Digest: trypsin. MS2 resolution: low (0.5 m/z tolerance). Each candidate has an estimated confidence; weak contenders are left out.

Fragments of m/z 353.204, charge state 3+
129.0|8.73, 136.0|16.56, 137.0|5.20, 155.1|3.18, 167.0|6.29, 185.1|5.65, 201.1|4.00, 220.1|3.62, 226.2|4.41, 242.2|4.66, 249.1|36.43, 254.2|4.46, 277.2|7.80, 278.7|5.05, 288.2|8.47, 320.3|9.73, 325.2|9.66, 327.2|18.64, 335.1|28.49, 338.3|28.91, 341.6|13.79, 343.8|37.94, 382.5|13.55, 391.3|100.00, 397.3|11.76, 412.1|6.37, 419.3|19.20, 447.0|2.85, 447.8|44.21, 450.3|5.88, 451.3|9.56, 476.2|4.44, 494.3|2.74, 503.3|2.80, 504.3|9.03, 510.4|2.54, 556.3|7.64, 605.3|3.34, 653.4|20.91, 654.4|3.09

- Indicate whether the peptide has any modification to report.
  No modifications to list.

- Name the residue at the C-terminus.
  Arginine (R).

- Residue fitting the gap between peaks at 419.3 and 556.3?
  The distance between the peaks is 137.0, which fits the residue mass of histidine (H), 137.1.

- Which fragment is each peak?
  288.2 = y2 | 419.3 = y3 | 556.3 = y4 | 278.7 = y4++ | 653.4 = y5 | 327.2 = y5++ | 391.3 = y6++ | 447.8 = y7++ | 277.2 = b2 | 320.3 = b5++ | 249.1 = a2 | 136.0 = imm(Y) | 654.4 = y5 13C

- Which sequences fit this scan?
  YIKPHMIR (0.99)

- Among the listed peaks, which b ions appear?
  b2 and b5.